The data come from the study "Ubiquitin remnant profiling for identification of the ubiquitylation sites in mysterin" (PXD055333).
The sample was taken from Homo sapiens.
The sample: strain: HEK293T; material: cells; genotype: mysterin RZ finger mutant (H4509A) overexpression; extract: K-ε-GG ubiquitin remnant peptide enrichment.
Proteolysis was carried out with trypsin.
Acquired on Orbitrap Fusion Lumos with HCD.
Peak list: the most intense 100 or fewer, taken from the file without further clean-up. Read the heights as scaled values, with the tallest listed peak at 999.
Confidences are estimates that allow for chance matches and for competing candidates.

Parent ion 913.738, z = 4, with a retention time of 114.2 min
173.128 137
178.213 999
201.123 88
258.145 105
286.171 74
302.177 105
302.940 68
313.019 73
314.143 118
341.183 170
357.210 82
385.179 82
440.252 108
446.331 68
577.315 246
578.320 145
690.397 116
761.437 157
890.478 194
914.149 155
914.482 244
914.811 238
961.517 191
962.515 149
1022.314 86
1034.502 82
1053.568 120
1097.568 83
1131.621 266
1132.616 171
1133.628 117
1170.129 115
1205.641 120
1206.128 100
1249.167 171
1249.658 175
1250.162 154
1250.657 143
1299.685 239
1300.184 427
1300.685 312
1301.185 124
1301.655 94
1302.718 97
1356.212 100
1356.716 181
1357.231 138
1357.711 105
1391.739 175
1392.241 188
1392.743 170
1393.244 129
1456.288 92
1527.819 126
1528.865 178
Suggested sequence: SLTGVVNAQALTSAFSPHTK[GG]PWIGLAEALGTLMR
P(correct): 0.90
Explained intensity: 62% | Backbone bonds with an ion: 15 of 33 | Source protein: D-3-phosphoglycerate dehydrogenase (PHGDH, O43175) | Precursor neutral mass: 3650.923 Da | Order taken from the database: S1-L2, G4-Q9, F15-K20, P21-I23, G24-L25, G30-R34
Annotation:
577.315,y5
690.397,y6
761.437,y7
890.478,y8
961.517,y9
1131.621,y11
1527.819,y14
1170.129,y20++
1205.641,y21++
1249.167,y22++
1299.685,y23++
1356.212,y24++
1391.739,y25++
201.123,b2
302.177,b3
341.183,b4-H2O
440.252,b5-H2O
173.128,a2
258.145,internal TGV
578.320,y5 iso1
962.515,y9 iso1
1132.616,y11 iso1
1133.628,y11 iso2
1249.658,y22++ iso1
1250.162,y22++ iso2
1250.657,y22++ iso3
1300.184,y23++ iso1
1300.685,y23++ iso2
1301.185,y23++ iso3
1356.716,y24++ iso1
1392.241,y25++ iso1
1392.743,y25++ iso2
1393.244,y25++ iso3